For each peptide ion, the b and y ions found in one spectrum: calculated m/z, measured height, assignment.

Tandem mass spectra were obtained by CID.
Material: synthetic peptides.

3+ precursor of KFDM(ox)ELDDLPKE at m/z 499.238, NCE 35
148.060 50 y1
187.108 10 y3(2+)
243.650 30 y4(2+)
276.155 50 y2
301.163 40 y5(2+)
334.141 70 b5(2+)
358.677 210 y6(2+)
373.208 999 y3
391.198 340 b3
415.219 70 y7(2+)
448.197 589 b7(2+)
479.740 30 y8(2+)
486.292 150 y4
505.710 60 b8(2+)
538.233 40 b4
553.258 260 y9(2+)
562.252 529 b9(2+)
601.319 390 y5
610.779 90 b10(2+)
667.276 410 b5
674.826 450 b11(2+)
684.305 30 y11(2+)
716.346 579 y6
780.360 150 b6
829.430 10 y7
895.387 60 b7
1010.414 150 b8
1123.498 20 b9

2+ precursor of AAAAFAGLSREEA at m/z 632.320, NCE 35
214.119 30 b3
219.098 30 y2
285.156 60 b4
348.140 60 y3
416.712 10 y8(2+)
432.224 150 b5
458.754 90 b10(2+)
490.246 20 y9(2+)
503.261 340 b6
504.241 320 y4
523.275 260 b11(2+)
525.764 180 y10(2+)
560.283 90 b7
561.283 120 y11(2+)
587.796 999 b12(2+)
591.273 340 y5
596.801 290 y12(2+)
673.367 280 b8
704.357 90 y6
760.399 210 b9
761.379 589 y7
832.416 280 y8
916.500 380 b10
979.484 150 y9
1045.542 370 b11
1050.521 30 y10
1121.559 10 y11

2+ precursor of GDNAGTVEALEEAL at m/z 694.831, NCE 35
332.182 111 y3
415.157 111 b5
461.224 333 y4
516.205 222 b6
574.308 333 y5
615.273 999 b7
645.345 666 y6
744.316 333 b8
774.388 888 y7
815.353 222 b9
873.456 444 y8
928.437 777 b10
1031.526 111 y10
1057.480 333 b11
1102.563 111 y11
1186.522 333 b12
1257.559 333 b13